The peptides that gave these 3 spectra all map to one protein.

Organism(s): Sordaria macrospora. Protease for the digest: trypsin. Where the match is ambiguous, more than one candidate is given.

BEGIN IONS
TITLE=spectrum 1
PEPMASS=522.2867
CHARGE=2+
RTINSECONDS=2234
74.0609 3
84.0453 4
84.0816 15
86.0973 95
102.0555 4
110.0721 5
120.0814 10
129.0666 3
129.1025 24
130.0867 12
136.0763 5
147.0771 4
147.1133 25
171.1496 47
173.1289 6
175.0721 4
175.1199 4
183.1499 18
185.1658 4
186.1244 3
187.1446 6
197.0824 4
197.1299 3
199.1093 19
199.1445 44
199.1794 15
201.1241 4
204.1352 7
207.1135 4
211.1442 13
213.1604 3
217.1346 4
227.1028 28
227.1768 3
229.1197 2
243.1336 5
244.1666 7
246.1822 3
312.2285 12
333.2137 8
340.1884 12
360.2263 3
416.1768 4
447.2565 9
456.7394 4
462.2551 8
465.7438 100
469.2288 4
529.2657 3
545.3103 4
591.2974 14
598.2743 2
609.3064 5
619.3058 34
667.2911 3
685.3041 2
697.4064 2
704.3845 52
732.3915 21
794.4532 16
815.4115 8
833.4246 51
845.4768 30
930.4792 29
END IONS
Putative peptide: LPELEESVK [firm, 99%]
Assigned peaks:
y8 2+	465.74
Imm-L/I	86.10
y6	704.38
y7	833.42
y8	930.48
internal-PE	227.10
y1	147.11
y1-H2O	129.10
internal-PE-CO	199.11
a2	183.15
Imm-K-NH3	84.08
y5	591.30
b2	211.14
y1-NH3	130.09
b3	340.19
y7-H2O	815.41
y3	333.21
y4	462.26
internal-EL	243.13
Imm-E	102.06
y8-H2O 2+	456.74
internal-PELE	469.23
Imm-E-H2O	84.05
y2	246.18
internal-PELEES	685.30
internal-PELEE	598.27

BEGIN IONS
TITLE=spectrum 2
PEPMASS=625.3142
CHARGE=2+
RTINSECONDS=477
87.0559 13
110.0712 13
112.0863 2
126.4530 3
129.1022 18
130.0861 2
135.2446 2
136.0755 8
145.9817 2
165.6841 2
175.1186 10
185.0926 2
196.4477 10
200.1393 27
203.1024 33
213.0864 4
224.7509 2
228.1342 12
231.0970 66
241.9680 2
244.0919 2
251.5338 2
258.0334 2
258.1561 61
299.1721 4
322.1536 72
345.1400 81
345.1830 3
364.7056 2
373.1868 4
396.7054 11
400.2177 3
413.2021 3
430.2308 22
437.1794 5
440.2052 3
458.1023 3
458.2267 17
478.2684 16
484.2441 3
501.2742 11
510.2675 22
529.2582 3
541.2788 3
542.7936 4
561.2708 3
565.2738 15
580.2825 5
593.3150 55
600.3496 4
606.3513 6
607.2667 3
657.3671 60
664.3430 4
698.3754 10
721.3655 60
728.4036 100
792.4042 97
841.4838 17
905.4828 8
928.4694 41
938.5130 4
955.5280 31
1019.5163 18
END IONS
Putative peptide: TENIAGVKDM(+15.99)R [firm, 99%]
Assigned peaks:
y7-CH4SO	728.40
y7	792.40
b3	345.14
y2	322.15
b2	231.10
y2-CH4SO	258.16
y6	721.37
y6-CH4SO	657.37
parent-CH4SO 2+	593.32
b9	928.47
a2	203.10
y9-CH4SO	955.53
internal-NI-CO	200.14
a4	430.23
y9 2+	510.27
y9	1019.52
b4	458.23
y8-CH4SO	841.48
y9-CH4SO 2+	478.27
y4	565.27
Imm-N	87.06
internal-NI	228.13
y4-CH4SO	501.27
y7 2+	396.71
y1	175.12
y8	905.48
y3	437.18
internal-NIA	299.17
y5	664.34
b2-H2O	213.09
internal-GVKD	400.22
b5	529.26
internal-EN	244.09
y7-CH4SO 2+	364.71
Imm-R-NH3	112.09

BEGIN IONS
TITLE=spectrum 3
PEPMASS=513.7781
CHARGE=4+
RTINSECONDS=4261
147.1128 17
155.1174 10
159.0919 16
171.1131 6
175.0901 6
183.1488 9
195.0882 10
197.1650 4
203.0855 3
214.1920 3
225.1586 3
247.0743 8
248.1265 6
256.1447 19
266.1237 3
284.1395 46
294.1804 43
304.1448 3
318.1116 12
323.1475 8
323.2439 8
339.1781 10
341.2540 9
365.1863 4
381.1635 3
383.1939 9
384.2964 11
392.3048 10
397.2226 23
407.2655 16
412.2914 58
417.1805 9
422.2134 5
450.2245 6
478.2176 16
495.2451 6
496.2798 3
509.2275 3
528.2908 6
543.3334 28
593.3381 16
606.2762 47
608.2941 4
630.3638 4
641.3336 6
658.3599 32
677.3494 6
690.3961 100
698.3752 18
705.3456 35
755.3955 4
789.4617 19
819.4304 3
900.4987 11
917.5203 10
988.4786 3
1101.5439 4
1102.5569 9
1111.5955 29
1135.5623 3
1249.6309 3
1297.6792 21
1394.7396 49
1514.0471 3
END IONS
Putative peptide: KIVAMDPWGHQVPWIFK [firm, 99%]
Assigned peaks:
y5	690.40
b4	412.29
y11	1394.74
internal-PWGHQ	606.28
internal-PW	284.14
y2	294.18
internal-PWGHQV	705.35
b6	658.36
y9	1111.60
b5	543.33
internal-PWI	397.22
y10	1297.68
internal-PW-CO	256.14
y6	789.46
y1	147.11
internal-PWGH	478.22
Imm-W	159.09
y3	407.27
y4	593.34
internal-AMD	318.11
a4	384.30
y7-NH3	900.50
internal-GH	195.09
y7	917.52
internal-VAMD	417.18
b3	341.25
internal-MD	247.07
internal-GHQ	323.15
b3-H2O	323.24
b6-NH3	641.33
internal-VA	171.11
internal-AM-CO	175.09
internal-GHQV	422.21
y12 2+	755.40
a6	630.36
internal-HQ	266.12
internal-AM	203.09
internal-WGHQ	509.23
a2	214.19
internal-WGH	381.16
b2-NH3	225.16
b10	1135.56

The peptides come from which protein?
GTP cyclohydrolase II (SMACR_07018, A0A8S8ZCW7).

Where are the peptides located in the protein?
KIVAMDPWGHQVPWIFK (188-204), LPELEESVK (227-235), TENIAGVKDMR (427-437).

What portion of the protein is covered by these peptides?
Covered: 37 of 527 residues = 7%.